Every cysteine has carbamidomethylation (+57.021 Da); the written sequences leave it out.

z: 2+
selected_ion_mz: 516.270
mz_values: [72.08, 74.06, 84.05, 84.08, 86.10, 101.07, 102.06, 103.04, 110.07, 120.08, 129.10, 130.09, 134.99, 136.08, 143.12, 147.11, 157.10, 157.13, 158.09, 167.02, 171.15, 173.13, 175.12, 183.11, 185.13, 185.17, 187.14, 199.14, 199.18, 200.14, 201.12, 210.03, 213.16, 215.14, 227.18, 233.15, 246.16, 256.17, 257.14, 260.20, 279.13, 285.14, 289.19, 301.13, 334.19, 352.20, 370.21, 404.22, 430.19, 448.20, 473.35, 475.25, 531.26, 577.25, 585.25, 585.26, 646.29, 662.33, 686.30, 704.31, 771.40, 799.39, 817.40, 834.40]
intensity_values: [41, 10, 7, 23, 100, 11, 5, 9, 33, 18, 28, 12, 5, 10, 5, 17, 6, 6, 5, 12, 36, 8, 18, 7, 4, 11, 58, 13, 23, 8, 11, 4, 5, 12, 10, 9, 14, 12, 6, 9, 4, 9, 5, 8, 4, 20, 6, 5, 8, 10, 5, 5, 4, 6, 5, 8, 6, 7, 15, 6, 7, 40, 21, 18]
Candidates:
#1 TIHFYHTL (fairly confident, 85%)
Modified residues: none; Calculated monoisotopic mass: 1030.5236 Da; Matched intensity: 43%; Bonds covered: 4 of 7; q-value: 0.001; From protein: ATP-dependent 6-phosphofructokinase subunit alpha (PFK1, P16861); Measured neutral mass: 1030.525 Da; Peptide ends: one end was not made by the enzyme; Residues whose order the peaks leave open: T1-I2, F4-Y5, T7-L8
Peak identities: 74.06 = a1 | 86.10 = immonium L/I | 110.07 = immonium H | 120.08 = immonium F | 136.08 = immonium Y | 187.14 = a2 | 215.14 = b2 | 233.15 = y2 | 334.19 = b3-H2O | 352.20 = b3 | 370.21 = y3 | 448.20 = int HFY | 585.26 = int HFYH | 662.33 = b5 | 771.40 = a6 | 799.39 = b6 | 817.40 = y6

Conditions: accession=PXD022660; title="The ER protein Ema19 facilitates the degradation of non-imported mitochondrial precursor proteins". Species in the dataset: Chlamydomonas reinhardtii and Saccharomyces cerevisiae. Sample conditions: material: cell lysate; medium: full medium with 2% glucose; extract: GFP-Trap co-immunoprecipitation, on-bead tryptic digest. Enzymatic digestion was performed using trypsin. Spectrometer: Q Exactive HF. Note that fragments of known charge are reported as if singly charged.